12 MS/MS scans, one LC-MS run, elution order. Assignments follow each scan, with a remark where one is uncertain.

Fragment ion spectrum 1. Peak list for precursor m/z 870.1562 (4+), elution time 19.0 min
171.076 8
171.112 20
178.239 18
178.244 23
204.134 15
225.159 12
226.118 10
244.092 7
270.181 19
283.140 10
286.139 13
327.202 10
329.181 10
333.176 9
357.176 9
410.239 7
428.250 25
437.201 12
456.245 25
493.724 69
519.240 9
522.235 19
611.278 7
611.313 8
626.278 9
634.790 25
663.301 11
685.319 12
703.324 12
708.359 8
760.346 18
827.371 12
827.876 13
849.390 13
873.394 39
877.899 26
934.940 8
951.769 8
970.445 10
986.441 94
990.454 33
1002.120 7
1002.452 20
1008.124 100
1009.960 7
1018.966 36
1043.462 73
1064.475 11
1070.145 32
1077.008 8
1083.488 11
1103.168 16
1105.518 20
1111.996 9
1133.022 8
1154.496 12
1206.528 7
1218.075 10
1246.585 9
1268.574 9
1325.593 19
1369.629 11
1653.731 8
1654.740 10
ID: GLVGEP(ox)GPAGSKGESGNKGEP(ox)GSAGPQGP(ox)P(ox)GPSGEEGK [35%]
Assigned peaks: 204.134 is y2; 333.176 is y3; 519.240 is y5; 703.324 is y7; 760.346 is y8; 873.394 is y9; 437.201 is y9^2+; 986.441 is y10; 493.724 is y10^2+; 1043.462 is y11; 522.235 is y11^2+; 1268.574 is y13; 634.790 is y13^2+; 1325.593 is y14; 663.301 is y14^2+; 1653.731 is y18; 827.371 is y18^2+; 1206.528 is y26^2+; 970.445 is y32^3+; 1008.124 is y33^3+; 1070.145 is y35^3+; 1103.168 is y36^3+; 171.112 is b2; 270.181 is b3; 327.202 is b4; 456.245 is b5; 1077.008 is b24^2+; 1105.518 is b25^2+; 1218.075 is b27^2+; 1246.585 is b28^2+; 685.319 is y7-H2O; 1154.496 is y12-NH3; 626.278 is y13-NH3^2+; 428.250 is a5; 171.076 is internal P(ox)G; 226.118 is internal PQ; 283.140 is internal GPQ; 286.139 is internal VGE; 827.876 is y18^2+ isotope; 1654.740 is y18 isotope

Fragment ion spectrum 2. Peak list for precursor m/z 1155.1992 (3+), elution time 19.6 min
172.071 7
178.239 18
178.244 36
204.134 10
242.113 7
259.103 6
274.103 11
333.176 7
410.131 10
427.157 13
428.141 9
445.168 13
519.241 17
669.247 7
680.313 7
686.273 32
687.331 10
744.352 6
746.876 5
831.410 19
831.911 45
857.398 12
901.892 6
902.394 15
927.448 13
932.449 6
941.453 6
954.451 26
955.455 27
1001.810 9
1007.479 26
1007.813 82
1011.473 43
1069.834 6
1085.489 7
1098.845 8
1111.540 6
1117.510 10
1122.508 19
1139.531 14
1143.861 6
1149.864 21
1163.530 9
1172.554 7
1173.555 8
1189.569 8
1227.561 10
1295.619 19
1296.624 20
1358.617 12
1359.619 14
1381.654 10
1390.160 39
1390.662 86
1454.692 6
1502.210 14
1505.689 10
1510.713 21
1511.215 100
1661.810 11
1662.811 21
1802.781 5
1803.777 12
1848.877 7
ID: GNSGEP(ox)GAP(ox)GSKGDTGAKGEP(ox)GP(ox)VGVQGPP(ox)GPAGEEGK [40%]
Assigned peaks: 204.134 is y2; 333.176 is y3; 519.241 is y5; 687.331 is y7; 744.352 is y8; 857.398 is y9; 954.451 is y10; 1011.473 is y11; 1139.531 is y12; 1295.619 is y14; 172.071 is b2; 259.103 is b3; 445.168 is b5; 686.273 is b8; 1122.508 is y12-NH3; 427.157 is b5-H2O; 428.141 is b5-NH3; 669.247 is b8-NH3; 242.113 is internal P(ox)GA; 274.103 is internal SGE; 955.455 is y10 isotope; 1296.624 is y14 isotope

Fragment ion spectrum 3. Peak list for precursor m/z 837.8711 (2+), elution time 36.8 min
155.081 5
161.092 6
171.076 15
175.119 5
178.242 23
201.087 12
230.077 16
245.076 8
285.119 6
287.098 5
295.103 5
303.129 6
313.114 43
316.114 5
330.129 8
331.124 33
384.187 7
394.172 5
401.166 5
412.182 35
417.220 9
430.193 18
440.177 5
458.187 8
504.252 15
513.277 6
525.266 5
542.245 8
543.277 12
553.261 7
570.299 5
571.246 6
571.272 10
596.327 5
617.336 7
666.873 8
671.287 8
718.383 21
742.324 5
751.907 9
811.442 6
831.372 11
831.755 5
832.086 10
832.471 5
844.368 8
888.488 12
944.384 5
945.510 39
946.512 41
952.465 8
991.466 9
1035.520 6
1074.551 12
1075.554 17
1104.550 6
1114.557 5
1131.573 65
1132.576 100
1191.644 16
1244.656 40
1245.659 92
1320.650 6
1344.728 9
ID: AEEAGIGDTPSLEDEAA [90%]
Mods: none
Monoisotopic mass: 1673.7268 Da
Order not fixed by the main ion series: A1-E2, G7-T9, P10-E15
Assigned peaks: 161.092 is y2; 831.372 is y8; 201.087 is b2; 330.129 is b3; 401.166 is b4; 458.187 is b5; 571.272 is b6; 844.368 is b9; 440.177 is b5-H2O; 553.261 is b6-H2O; 430.193 is a5; 543.277 is a6

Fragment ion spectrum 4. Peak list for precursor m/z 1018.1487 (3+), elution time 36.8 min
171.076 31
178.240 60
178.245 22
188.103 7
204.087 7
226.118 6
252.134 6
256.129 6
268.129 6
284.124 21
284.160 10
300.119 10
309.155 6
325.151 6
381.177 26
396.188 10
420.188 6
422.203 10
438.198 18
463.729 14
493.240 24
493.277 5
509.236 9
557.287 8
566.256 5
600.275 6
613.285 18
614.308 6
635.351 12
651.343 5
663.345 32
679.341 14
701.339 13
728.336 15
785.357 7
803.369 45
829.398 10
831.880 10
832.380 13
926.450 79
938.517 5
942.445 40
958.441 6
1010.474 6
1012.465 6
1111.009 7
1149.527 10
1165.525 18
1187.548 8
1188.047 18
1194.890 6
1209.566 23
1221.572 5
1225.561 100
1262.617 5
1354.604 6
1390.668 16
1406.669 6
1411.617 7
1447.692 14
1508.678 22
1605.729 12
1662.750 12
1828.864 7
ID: GLP(ox)GPP(ox)GAPGPQGFQGPPGEP(ox)GEPGASGPMGPR [35%]
Assigned peaks: 557.287 is y5; 614.308 is y6; 701.339 is y7; 829.398 is y9; 926.450 is y10; 463.729 is y10^2+; 1225.561 is y13; 613.285 is y13^2+; 1354.604 is y14; 1411.617 is y15; 1508.678 is y16; 1605.729 is y17; 803.369 is y17^2+; 1662.750 is y18; 831.880 is y18^2+; 1187.548 is y25^2+; 284.160 is b3; 679.341 is b8; 1262.617 is b14; 1390.668 is b15; 1447.692 is b16; 651.343 is a8; 1012.465 is precursor-NH3^3+; 171.076 is internal P(ox)G; 226.118 is internal PQ; 252.134 is internal PGP; 268.129 is internal P(ox)GP; 284.124 is internal PGE; 300.119 is internal GEP(ox); 309.155 is internal GPPG; 325.151 is internal GPP(ox)G; 381.177 is internal P(ox)GPP(ox); 396.188 is internal P(ox)GAPG; 438.198 is internal P(ox)GPP(ox)G; 493.240 is internal PP(ox)GAPG; 509.236 is internal P(ox)GPP(ox)GA; 832.380 is y18^2+ isotope; 1188.047 is y25^2+ isotope

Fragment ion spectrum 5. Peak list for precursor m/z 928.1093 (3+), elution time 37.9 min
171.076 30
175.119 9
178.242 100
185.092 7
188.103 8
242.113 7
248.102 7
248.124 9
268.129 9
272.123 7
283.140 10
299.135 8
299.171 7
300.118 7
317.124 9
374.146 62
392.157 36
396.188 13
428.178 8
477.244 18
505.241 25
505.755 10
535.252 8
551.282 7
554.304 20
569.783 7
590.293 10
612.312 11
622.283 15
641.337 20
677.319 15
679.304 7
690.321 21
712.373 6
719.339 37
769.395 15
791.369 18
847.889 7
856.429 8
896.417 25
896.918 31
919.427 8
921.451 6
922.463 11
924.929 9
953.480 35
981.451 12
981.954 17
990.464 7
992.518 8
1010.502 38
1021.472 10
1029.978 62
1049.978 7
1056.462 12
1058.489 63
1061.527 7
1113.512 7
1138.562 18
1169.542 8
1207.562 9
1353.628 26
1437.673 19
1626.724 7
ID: GAPPPGMMGPPP(ox)GMRPPMGPPM(diox)GIPPGR [20%] / GAPPP(ox)GMMGPPPGMRPPMGPPM(diox)GIPPGR [5%]
The peaks do not settle the modification site.
Assigned peaks (top candidate): 175.119 is y1; 856.429 is y8; 953.480 is y9; 1010.502 is y10; 505.755 is y10^2+; 477.244 is b6

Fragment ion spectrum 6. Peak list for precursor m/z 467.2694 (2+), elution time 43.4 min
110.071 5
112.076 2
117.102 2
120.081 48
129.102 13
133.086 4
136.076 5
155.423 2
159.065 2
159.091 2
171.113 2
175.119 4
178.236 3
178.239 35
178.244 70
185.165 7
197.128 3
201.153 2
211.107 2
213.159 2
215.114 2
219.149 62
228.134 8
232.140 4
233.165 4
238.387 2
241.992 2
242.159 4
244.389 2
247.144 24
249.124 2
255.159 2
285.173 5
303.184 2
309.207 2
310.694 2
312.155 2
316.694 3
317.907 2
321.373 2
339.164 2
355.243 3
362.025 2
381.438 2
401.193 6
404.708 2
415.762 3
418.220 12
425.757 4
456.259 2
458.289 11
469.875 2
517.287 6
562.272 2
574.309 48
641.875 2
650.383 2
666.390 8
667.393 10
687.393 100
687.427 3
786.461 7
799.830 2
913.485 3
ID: FVLGVWGR [99%]
Mods: none
Monoisotopic mass: 932.5232 Da
Order not fixed by the main ion series: none
Assigned peaks: 175.119 is y1; 232.140 is y2; 418.220 is y3; 517.287 is y4; 574.309 is y5; 687.393 is y6; 786.461 is y7; 247.144 is b2; 215.114 is y2-NH3; 401.193 is y3-NH3; 219.149 is a2; 171.113 is internal LG; 185.165 is internal VL-CO; 213.159 is internal VL; 456.259 is internal LGVW; 120.081 is Imm-F; 159.091 is Imm-W

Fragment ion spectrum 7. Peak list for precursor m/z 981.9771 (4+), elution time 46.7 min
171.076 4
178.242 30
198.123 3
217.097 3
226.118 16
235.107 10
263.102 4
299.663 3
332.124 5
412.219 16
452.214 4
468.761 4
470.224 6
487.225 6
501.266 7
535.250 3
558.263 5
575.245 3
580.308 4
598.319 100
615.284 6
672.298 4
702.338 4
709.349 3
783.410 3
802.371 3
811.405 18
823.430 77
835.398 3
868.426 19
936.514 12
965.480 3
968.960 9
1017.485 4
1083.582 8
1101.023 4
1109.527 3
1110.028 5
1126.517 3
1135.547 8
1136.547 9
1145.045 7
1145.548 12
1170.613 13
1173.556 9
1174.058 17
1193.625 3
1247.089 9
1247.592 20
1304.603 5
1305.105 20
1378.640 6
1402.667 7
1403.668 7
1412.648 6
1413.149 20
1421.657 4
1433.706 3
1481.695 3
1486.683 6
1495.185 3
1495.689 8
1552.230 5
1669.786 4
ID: GRTGDAGPVGPP(ox)GPP(ox)GPP(ox)GPP(ox)GPPSAGFDFSFLPQPPQEK [65%]
Assigned peaks: 501.266 is y4; 598.319 is y5; 299.663 is y5^2+; 823.430 is y7; 412.219 is y7^2+; 936.514 is y8; 468.761 is y8^2+; 1083.582 is y9; 1170.613 is y10; 487.225 is b5; 558.263 is b6; 615.284 is b7; 811.405 is b9; 868.426 is b10; 965.480 is b11; 1135.547 is b13; 1402.667 is b16; 1669.786 is b19; 835.398 is b19^2+; 968.960 is b22^2+; 1017.485 is b23^2+; 1109.527 is b25^2+; 1145.045 is b26^2+; 1173.556 is b27^2+; 1247.089 is b28^2+; 1304.603 is b29^2+; 1421.657 is b31^2+; 1495.185 is b32^2+; 580.308 is y5-H2O; 709.349 is y6-NH3; 1101.023 is b25-NH3^2+; 1412.648 is b31-H2O^2+; 1413.149 is b31-NH3^2+; 1486.683 is b32-NH3^2+; 783.410 is a9; 171.076 is internal P(ox)G; 198.123 is internal PQ-CO; 217.097 is internal FS-H2O; 226.118 is internal PQ; 235.107 is internal FS; 263.102 is internal FD; 452.214 is internal PPQE; 535.250 is internal PP(ox)GPP(ox)G; 575.245 is internal PSAGFD; 1110.028 is b25^2+ isotope; 1136.547 is b13 isotope; 1145.548 is b26^2+ isotope; 1174.058 is b27^2+ isotope; 1247.592 is b28^2+ isotope; 1403.668 is b16 isotope; 1495.689 is b32^2+ isotope

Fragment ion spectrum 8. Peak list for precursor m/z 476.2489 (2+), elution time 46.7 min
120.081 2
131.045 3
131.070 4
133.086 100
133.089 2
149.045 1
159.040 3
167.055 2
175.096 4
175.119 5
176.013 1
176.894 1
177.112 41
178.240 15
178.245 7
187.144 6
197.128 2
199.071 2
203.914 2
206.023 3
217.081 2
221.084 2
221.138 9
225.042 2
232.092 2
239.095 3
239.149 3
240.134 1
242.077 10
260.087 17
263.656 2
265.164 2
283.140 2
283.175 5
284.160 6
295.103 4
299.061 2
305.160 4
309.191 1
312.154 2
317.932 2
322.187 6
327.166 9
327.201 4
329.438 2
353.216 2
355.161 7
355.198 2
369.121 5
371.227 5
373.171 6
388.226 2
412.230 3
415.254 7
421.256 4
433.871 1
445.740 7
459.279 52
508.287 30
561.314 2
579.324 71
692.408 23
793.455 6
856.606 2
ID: (carb)-DTLASVFR [85%]
Mods: carbamylation on the N-terminus
Monoisotopic mass: 950.4821 Da
Order not fixed by the main ion series: none
Assigned peaks: 175.119 is y1; 322.187 is y2; 421.256 is y3; 508.287 is y4; 579.324 is y5; 692.408 is y6; 793.455 is y7; 159.040 is b1; 260.087 is b2; 373.171 is b3; 305.160 is y2-NH3; 561.314 is y5-H2O; 388.226 is y7-H2O^2+; 242.077 is b2-H2O; 355.161 is b3-H2O; 131.045 is a1; 232.092 is a2; 371.227 is internal LASV; 120.081 is Imm-F

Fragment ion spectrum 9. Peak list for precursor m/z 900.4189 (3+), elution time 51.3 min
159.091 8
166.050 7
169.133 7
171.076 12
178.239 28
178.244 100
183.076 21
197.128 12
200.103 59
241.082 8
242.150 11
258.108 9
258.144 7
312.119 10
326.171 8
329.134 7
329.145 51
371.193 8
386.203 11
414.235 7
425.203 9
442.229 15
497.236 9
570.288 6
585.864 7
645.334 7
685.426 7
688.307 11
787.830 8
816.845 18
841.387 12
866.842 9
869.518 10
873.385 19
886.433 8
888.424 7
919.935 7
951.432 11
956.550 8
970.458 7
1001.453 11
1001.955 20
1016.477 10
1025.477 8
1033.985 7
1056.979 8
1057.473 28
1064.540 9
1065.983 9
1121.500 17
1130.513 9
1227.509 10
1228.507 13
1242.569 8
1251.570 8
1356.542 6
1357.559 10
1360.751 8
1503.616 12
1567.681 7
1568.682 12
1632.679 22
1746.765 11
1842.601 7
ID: AQELQQTGVLGAFESSFW(diox)HM(ox)QEK [35%]
Assigned peaks: 688.307 is y5; 1227.509 is y9; 1356.542 is y10; 1503.616 is y11; 787.830 is y12^2+; 1001.453 is y17^2+; 200.103 is b2; 329.145 is b3; 442.229 is b4; 570.288 is b5; 258.144 is y2-H2O; 386.203 is y3-H2O; 1567.681 is y13-CH4SO; 183.076 is b2-NH3; 312.119 is b3-NH3; 425.203 is b4-NH3; 414.235 is a4; 242.150 is internal LGA; 371.193 is internal QEL; 159.091 is Imm-W; 1001.955 is y17^2+ isotope; 1228.507 is y9 isotope; 1568.682 is y13-CH4SO isotope

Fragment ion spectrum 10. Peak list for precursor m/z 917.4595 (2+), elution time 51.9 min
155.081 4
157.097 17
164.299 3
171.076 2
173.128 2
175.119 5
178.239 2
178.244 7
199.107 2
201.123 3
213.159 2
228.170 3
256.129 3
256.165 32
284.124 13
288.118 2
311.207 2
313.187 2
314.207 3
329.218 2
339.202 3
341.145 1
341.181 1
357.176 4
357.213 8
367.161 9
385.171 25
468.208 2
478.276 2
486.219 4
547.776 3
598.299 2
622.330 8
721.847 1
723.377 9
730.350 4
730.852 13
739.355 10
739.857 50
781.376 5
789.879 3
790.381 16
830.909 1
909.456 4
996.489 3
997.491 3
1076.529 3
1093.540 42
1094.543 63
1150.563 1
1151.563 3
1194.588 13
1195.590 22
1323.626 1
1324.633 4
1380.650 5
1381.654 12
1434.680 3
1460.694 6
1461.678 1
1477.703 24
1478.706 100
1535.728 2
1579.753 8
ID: (carb)-LVTPGETPSWTGSGFVR [90%]
Mods: carbamylation on the N-terminus
Monoisotopic mass: 1832.9057 Da
Order not fixed by the main ion series: G12-S13, G14-V16
Assigned peaks: 175.119 is y1; 478.276 is y4; 622.330 is y6; 723.377 is y7; 909.456 is y8; 996.489 is y9; 1093.540 is y10; 1194.588 is y11; 1323.626 is y12; 1380.650 is y13; 1477.703 is y14; 739.355 is y14^2+; 789.879 is y15^2+; 157.097 is b1; 256.165 is b2; 357.213 is b3; 730.350 is y14-H2O^2+; 339.202 is b3-H2O; 228.170 is a2; 329.218 is a3; 256.129 is internal TPG; 284.124 is internal PGE; 288.118 is internal GET; 385.171 is internal TPGE; 997.491 is y9 isotope

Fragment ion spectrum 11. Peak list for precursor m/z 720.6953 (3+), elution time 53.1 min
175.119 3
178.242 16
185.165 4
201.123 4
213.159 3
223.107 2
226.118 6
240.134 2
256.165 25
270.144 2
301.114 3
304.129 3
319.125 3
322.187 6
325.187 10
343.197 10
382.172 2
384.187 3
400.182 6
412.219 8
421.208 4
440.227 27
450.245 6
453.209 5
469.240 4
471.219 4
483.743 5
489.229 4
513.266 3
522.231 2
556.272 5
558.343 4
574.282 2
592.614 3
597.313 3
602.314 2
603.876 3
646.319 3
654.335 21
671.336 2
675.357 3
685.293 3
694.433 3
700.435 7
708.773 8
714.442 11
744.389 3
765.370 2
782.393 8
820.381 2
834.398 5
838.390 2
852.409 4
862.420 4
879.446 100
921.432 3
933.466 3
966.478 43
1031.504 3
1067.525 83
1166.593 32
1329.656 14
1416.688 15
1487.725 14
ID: (carb)-VISSGSVASYVTSPQGFQFR [80%]
Assigned peaks: 175.119 is y1; 322.187 is y2; 450.245 is y3; 597.313 is y4; 654.335 is y5; 782.393 is y6; 879.446 is y7; 440.227 is y7^2+; 966.478 is y8; 483.743 is y8^2+; 1067.525 is y9; 1166.593 is y10; 1329.656 is y11; 1416.688 is y12; 1487.725 is y13; 256.165 is b2; 343.197 is b3; 574.282 is b6; 744.389 is b8; 765.370 is y6-NH3; 862.420 is y7-NH3; 325.187 is b3-H2O; 412.219 is b4-H2O; 469.240 is b5-H2O; 556.272 is b6-H2O; 201.123 is internal IS; 226.118 is internal PQ; 319.125 is internal SSGS; 421.208 is internal VASY

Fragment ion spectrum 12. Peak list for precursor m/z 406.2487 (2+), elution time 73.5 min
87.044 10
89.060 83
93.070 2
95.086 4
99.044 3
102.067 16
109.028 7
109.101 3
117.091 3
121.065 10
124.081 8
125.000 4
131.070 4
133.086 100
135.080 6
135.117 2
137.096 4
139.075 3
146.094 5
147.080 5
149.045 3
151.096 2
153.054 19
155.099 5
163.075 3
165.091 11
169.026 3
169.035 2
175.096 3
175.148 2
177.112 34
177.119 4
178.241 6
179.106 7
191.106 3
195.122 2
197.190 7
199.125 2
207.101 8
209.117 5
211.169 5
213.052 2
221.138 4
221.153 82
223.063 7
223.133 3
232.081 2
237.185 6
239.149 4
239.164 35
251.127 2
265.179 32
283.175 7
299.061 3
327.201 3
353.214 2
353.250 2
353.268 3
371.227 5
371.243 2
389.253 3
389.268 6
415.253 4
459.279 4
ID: no peptide assigned

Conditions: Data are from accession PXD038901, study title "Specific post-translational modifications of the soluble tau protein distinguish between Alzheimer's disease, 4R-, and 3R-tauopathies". The specimen is from Homo sapiens. The study asks whether post-translational modifications of soluble and aggregated tau distinguish Alzheimer's disease, 4R-tauopathies and 3R-tauopathies. Post mortem cortex from Alzheimer's disease, corticobasal degeneration, Pick's disease, frontotemporal lobar degeneration and non-demented control donors was split into sarkosyl-soluble and sarkosyl-insoluble fractions. These were analysed by untargeted and targeted LC-MS/MS. Sample details: material: post mortem brain cortex. Proteins were cut into peptides with trypsin. The mass spectrometer used was Orbitrap Fusion Lumos, with HCD as the fragmentation method.